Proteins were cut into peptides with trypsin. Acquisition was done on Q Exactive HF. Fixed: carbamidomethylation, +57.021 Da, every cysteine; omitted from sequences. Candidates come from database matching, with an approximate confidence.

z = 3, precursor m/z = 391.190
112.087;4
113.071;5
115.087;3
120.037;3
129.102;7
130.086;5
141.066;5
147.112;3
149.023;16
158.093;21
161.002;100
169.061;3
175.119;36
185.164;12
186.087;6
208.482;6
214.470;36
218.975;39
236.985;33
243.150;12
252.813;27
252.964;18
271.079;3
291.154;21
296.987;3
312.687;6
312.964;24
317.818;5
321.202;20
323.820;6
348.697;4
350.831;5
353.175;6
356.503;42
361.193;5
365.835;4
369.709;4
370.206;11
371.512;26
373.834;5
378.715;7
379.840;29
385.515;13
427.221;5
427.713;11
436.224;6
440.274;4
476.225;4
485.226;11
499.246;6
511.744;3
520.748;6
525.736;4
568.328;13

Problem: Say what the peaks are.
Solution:
m/z 175.119: y1 +R
m/z 243.150: y4^2 +GPR
m/z 321.202: y5^2 +R
m/z 378.715: y6^2 +D
m/z 436.224: y7^2 +D
m/z 291.154: y7^3
m/z 353.175: y9^3 +AD
m/z 186.087: b2 +NA
m/z 312.687: y5-17^2
m/z 369.709: y6-18^2
m/z 427.221: y7-18^2
m/z 427.713: y7-17^2
m/z 485.226: y8-17^2
m/z 520.748: y9-17^2
m/z 169.061: b2-17
m/z 158.093: a2
m/z 385.515: precursor-17^3
m/z 112.087: imm R-17

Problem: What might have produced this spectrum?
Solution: NADDDRGPRR
Conf.: 0.99
Close rivals: n/a